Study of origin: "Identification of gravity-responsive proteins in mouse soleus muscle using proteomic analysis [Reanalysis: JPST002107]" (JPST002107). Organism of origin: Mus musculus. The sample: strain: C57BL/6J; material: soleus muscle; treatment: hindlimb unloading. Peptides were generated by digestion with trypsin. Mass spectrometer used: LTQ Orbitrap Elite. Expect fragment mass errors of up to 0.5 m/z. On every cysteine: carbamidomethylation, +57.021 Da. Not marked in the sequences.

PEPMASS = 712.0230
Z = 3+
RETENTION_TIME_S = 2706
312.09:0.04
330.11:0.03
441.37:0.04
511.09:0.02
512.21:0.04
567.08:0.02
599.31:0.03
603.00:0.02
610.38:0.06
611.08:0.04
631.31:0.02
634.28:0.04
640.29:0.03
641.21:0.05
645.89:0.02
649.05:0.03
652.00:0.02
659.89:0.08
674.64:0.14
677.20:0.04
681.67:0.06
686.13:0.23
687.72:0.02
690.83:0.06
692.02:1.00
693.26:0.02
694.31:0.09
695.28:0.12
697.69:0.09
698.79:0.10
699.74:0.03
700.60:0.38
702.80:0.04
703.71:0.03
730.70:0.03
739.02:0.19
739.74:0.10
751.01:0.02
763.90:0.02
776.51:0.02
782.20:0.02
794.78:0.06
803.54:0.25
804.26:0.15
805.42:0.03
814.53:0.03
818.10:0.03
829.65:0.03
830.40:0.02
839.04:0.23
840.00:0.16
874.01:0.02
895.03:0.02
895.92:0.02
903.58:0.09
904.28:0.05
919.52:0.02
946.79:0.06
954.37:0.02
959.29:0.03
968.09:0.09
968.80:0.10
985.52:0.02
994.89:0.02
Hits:
1. QAEEAEEQSNVNLAK[+43.0058]FRK [65%]
2. QAEEAEEQSNVNLAKFRK[+43.0058] [15%]
Positional isomers that this scan does not fully resolve.
Matched peaks (top candidate): 919.52 y7 | 610.38 y10(2+) | 674.64 y11(2+) | 739.02 y12(2+) | 803.54 y13(2+) | 839.04 y14(2+) | 903.58 y15(2+) | 968.09 y16(2+)